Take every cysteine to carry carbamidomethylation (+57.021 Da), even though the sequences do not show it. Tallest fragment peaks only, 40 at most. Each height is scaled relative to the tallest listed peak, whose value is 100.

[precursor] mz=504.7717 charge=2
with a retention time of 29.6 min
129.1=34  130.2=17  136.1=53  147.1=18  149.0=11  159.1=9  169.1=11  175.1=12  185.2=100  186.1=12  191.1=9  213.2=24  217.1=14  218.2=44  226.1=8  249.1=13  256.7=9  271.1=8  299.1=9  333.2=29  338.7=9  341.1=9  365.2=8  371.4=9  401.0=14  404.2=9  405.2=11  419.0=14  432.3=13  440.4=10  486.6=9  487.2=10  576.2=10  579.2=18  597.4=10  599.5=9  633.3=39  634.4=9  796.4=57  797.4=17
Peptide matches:
* GLEAYVSAAK, very likely, 90%
PTMs: none; Formula: C45H73N11O15; Theoretical neutral mass: 1007.5288 Da; Intensity explained: 29%; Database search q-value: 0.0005; Source protein: Aldose 1-epimerase subfamily protein (MSMEG_0717, A0QQD7)
Fragment assignments: 136.1: immonium Y | 218.2: y2+ | 633.3: b6+ | 129.1: y1-H2O+ | 147.1: y1+ | 634.4: b6+ 13C | 371.4: b4+ | 271.1: y3-H2O+

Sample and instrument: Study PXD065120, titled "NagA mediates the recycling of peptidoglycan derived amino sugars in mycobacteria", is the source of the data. Sample source (organism): Mycolicibacterium smegmatis. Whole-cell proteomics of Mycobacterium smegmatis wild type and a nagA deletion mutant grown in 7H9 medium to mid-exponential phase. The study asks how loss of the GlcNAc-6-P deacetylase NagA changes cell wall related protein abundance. Conditions of this sample: material: whole cells; medium: Middlebrook 7H9; time: mid-exponential phase (OD600 0.8); genotype: nagA deletion mutant. Proteins were subjected to digestion with trypsin. Instrument for these spectra: Orbitrap Fusion. Low-resolution MS/MS; allow 0.5 m/z on fragment masses.